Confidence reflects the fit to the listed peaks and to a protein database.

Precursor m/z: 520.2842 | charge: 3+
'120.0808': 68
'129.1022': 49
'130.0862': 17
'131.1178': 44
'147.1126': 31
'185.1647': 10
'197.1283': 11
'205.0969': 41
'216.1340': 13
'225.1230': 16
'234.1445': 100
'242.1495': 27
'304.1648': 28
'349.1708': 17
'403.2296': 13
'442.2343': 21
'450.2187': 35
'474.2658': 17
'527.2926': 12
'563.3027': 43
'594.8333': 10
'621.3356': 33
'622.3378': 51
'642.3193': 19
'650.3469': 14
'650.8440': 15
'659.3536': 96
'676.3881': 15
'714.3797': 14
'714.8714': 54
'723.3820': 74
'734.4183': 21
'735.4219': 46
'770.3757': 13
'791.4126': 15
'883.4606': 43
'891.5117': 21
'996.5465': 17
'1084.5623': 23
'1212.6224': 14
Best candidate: LQERLQDILTN[+0.9840]SK (99%)
Theoretical neutral mass: 1557.8362 Da | Precursor mass error: -3.5 ppm | Explained intensity: 61% | Bond coverage: 11 of 12 | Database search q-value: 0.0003 | Organism: Homo sapiens | Neutral mass: 1557.831 Da | Order not fixed by the main ion series: L5-Q6
Matched peaks: 147.1126 (y1+); 234.1445 (y2+); 349.1708 (y3+); 450.2187 (y4+); 563.3027 (y5+); 676.3881 (y6+); 791.4126 (y7+); 594.8333 (y10++); 659.3536 (y11++); 723.3820 (y12++); 242.1495 (b2+); 527.2926 (b4+); 883.4606 (b7+); 442.2343 (b7++); 996.5465 (b8+); 129.1022 (y1-H2O+); 130.0862 (y1-NH3+); 216.1340 (y2-H2O+); 650.3469 (y11-H2O++); 650.8440 (y11-NH3++); 714.3797 (y12-H2O++); 714.8714 (y12-NH3++); 225.1230 (b2-NH3+)

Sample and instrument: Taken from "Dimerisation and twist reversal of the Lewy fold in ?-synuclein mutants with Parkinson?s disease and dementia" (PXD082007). The sample was prepared from Homo sapiens. Experimental condition: material: brain; extract: sarkosyl-insoluble fraction; method: label-free LC-MS/MS, Q Exactive Plus. Cleavage enzyme: trypsin. Acquired with HCD fragmentation.